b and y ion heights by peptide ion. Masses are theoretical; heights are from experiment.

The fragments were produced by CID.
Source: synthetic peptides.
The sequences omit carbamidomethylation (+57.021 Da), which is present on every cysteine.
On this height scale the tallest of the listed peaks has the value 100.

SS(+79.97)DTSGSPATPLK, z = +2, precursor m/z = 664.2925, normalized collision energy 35
615.166 100 "b(6)", 626.387 34 "y(6)"
357.250 28 "y(3)", 770.441 18 "y(8)"
458.297 10 "y(4)", 857.473 9 "y(9)"
471.112 7 "b(4)", 958.520 7 "y(10)"
971.335 7 "b(10)", 702.198 6 "b(7)"
713.419 6 "y(7)", 558.144 3 "b(5)"
870.288 3 "b(9)", 479.764 2 "y(10)^2"
370.065 1 "b(3)", 529.334 1 "y(5)"
1181.472 1 "b(12)"

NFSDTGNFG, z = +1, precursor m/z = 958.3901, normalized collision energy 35
883.358 100 "b(8)", 736.290 24 "b(7)"
697.279 16 "y(7)", 622.247 9 "b(6)"
565.225 7 "b(5)", 495.220 6 "y(5)"
610.247 6 "y(6)", 844.347 4 "y(8)"
464.178 1 "b(4)"

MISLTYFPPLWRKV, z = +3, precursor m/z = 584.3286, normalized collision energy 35
753.927 100 "y(12)^2", 810.469 13 "y(13)^2"
653.869 10 "y(10)^2", 245.132 5 "b(2)"
603.345 5 "y(9)^2", 710.411 5 "y(11)^2"
448.279 4 "y(7)^2", 521.813 2 "y(8)^2"
546.296 2 "b(5)", 817.450 2 "b(13)^2"

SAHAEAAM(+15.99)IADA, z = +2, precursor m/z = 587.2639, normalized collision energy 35
542.740 100 "b(11)^2", 485.227 54 "b(10)^2"
449.708 30 "b(9)^2", 969.446 22 "b(10)"
898.409 16 "b(9)", 785.325 15 "b(8)"
205.082 6 "y(2)", 389.203 5 "y(4)"
638.289 5 "b(7)", 276.119 4 "y(3)"
536.238 4 "y(5)", 393.166 3 "b(8)^2"
496.215 3 "b(5)", 543.748 3 "y(11)^2"
567.252 3 "b(6)", 508.229 2 "y(10)^2"
607.276 1 "y(6)", 678.313 1 "y(7)"

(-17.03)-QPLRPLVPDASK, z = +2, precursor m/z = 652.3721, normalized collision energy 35
787.482 100 "b(7)", 517.262 59 "y(5)"
999.562 53 "b(9)", 305.182 24 "y(3)"
1070.599 16 "b(10)", 1157.631 13 "b(11)"
826.467 11 "y(8)", 478.277 9 "b(4)"
688.414 9 "b(6)", 234.145 5 "y(2)"
616.330 5 "y(6)", 420.209 2 "y(4)"
491.788 2 "y(9)^2", 500.285 2 "b(9)^2"
548.330 1 "y(10)^2", 884.535 1 "b(8)"

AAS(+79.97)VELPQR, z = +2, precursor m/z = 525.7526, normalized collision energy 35
400.230 100 "y(3)", 642.357 54 "y(5)"
513.314 36 "y(4)", 538.191 11 "b(5)"
651.275 11 "b(6)", 454.716 8 "y(7)^2"
741.425 7 "y(6)", 908.424 7 "y(7)"
310.080 4 "b(3)", 175.119 3 "y(1)"
490.234 2 "y(8)^2", 876.386 2 "b(8)"
303.178 1 "y(2)", 409.148 1 "b(4)"

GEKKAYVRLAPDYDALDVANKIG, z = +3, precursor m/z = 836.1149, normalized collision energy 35
953.489 100 "b(17)^2", 1095.563 91 "b(20)^2"
803.915 89 "b(14)^2", 1003.023 81 "b(18)^2"
1038.542 81 "b(19)^2", 1096.589 56 "y(20)^2"
1159.611 46 "b(21)^2", 664.870 43 "b(12)^2"
1032.542 37 "y(19)^2", 558.830 35 "b(10)^2"
895.975 28 "b(16)^2", 997.023 17 "y(18)^2"
1178.605 15 "y(11)", 601.367 13 "y(6)"
746.401 13 "b(13)^2", 1116.652 13 "b(10)"
1160.637 13 "y(21)^2", 900.515 11 "y(9)"
1390.685 9 "y(13)", 716.394 7 "y(7)"
502.298 6 "y(5)", 514.298 6 "b(5)"
677.362 6 "b(6)", 695.846 6 "y(13)^2"
839.433 6 "b(15)^2", 915.491 6 "y(17)^2"
1015.542 6 "y(10)", 1045.615 6 "b(9)"
1216.153 6 "b(22)^2", 317.218 4 "y(3)"
443.261 4 "b(4)", 523.311 4 "b(9)^2"
607.356 4 "b(11)^2", 647.320 4 "y(12)^2"
776.430 4 "b(7)", 787.907 4 "y(15)^2"
865.957 4 "y(16)^2", 1328.732 4 "b(12)"
431.261 2 "y(4)", 508.275 2 "y(10)^2"
731.365 2 "y(14)^2"

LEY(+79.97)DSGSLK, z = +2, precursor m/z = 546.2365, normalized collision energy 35
849.339 100 "y(7)", 491.282 20 "y(5)"
243.134 19 "b(2)", 978.382 14 "y(8)"
601.191 12 "b(4)", 489.694 10 "y(8)^2"
606.309 9 "y(6)", 486.164 7 "b(3)"
404.250 4 "y(4)", 832.276 3 "b(7)"
347.229 2 "y(3)", 945.360 2 "b(8)"
260.197 1 "y(2)"

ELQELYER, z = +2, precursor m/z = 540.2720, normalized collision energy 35
467.225 100 "y(3)", 304.162 42 "y(2)"
709.352 39 "y(5)", 580.309 37 "y(4)"
419.209 16 "y(6)^2", 837.410 16 "y(6)"
175.119 8 "y(1)", 613.319 7 "b(5)"
371.193 6 "b(3)", 243.134 4 "b(2)"
776.383 3 "b(6)", 500.235 2 "b(4)"
905.425 2 "b(7)"